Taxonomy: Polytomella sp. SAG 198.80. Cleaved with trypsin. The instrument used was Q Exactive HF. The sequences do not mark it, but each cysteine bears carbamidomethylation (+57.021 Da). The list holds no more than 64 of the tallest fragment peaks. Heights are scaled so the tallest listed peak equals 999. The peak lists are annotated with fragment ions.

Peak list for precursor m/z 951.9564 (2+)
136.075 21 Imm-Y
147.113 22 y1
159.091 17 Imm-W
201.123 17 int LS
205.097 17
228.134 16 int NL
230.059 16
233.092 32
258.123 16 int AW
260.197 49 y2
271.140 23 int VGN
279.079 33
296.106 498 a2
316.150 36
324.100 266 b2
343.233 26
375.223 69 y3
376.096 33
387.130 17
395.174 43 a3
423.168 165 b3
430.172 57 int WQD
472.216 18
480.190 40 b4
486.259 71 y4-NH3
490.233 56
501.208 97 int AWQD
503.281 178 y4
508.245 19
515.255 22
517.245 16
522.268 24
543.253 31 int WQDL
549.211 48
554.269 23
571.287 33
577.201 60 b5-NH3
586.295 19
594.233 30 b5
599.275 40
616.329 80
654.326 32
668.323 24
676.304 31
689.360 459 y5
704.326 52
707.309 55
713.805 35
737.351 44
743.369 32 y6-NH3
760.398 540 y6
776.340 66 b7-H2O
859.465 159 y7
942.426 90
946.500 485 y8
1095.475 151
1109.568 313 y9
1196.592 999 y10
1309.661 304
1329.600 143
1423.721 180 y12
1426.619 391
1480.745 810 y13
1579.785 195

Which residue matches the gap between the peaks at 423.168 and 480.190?
The gap is 57.022, which matches glycine (G), residue mass 57.021.

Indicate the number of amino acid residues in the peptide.
Residues: 16.

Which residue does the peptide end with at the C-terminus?
The residue is lysine (K).

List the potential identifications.
CYVGNLSYSVAWQDLK
Confidence: secure, 99%

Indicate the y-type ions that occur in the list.
y1, y2, y3, y4, y5, y6, y7, y8, y9, y10, y12 and y13.

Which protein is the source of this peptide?
RRM domain-containing protein (PPAR00522_LOCUS3053, A0A7S0YB34, Polytomella parva), residues 13 to 28.

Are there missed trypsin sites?
No site was missed.

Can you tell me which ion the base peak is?
The peak at m/z 1196.592 is assigned to y10, which represents the last 10 residues (SYSVAWQDLK), charge 1+.